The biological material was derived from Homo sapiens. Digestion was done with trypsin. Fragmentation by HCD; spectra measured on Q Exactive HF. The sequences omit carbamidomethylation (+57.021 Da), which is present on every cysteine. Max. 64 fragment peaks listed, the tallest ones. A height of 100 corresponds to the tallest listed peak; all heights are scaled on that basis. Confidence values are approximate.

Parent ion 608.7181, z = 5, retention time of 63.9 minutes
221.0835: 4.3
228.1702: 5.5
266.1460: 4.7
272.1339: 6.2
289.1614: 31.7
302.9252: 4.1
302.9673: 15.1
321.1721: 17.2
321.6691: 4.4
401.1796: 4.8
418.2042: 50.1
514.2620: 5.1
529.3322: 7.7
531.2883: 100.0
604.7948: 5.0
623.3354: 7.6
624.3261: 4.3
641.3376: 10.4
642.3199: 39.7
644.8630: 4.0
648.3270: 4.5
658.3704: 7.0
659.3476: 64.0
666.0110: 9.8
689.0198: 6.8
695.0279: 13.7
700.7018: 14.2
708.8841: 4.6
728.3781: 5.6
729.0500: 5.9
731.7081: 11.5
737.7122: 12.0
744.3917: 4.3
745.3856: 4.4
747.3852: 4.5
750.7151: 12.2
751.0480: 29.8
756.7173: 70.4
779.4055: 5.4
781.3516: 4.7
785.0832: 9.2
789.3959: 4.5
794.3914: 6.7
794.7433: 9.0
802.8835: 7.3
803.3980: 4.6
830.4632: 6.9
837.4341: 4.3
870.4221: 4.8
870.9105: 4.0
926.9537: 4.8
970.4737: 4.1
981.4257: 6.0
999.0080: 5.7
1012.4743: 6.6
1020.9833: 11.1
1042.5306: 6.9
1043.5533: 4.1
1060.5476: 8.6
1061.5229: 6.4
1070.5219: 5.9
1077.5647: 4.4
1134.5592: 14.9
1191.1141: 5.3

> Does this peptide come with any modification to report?
No, none to report.

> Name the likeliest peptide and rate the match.
KVTSLETATEKVEALEHESQGLQLENR
Reliability: 0.99

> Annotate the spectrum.
- y4, 531.2883
- b21^3, 756.7173
- y5, 659.3476
- y3, 418.2042
- y5-17, 642.3199
- y2, 289.1614
- y5-18^2, 321.1721
- b21^2, 1134.5592
- b19^3, 695.0279
- b20^3, 737.7122
- y5-18, 641.3376
- b18^3, 666.0110
- y21^3, 794.7433
- b10, 1060.5476
- b5, 529.3322
- b6, 658.3704
- b10-18, 1042.5306
- b8, 830.4632
- y2-17, 272.1339
- b2, 228.1702
- b22^2, 1191.1141
- y4-17, 514.2620
- y3-17, 401.1796
- y4^2, 266.1460
- y14-18^2, 803.3980
- b13^2, 708.8841
- y5-17^2, 321.6691
- b14^2, 744.3917

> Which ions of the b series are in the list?
b2, b5, b6, b8, b10, b13, b14, b18, b19, b20, b21 and b22.

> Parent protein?
Protein Daple (CCDC88C, Q9P219), residues 650 to 676.

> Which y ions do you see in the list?
y2, y3, y4, y5 and y21.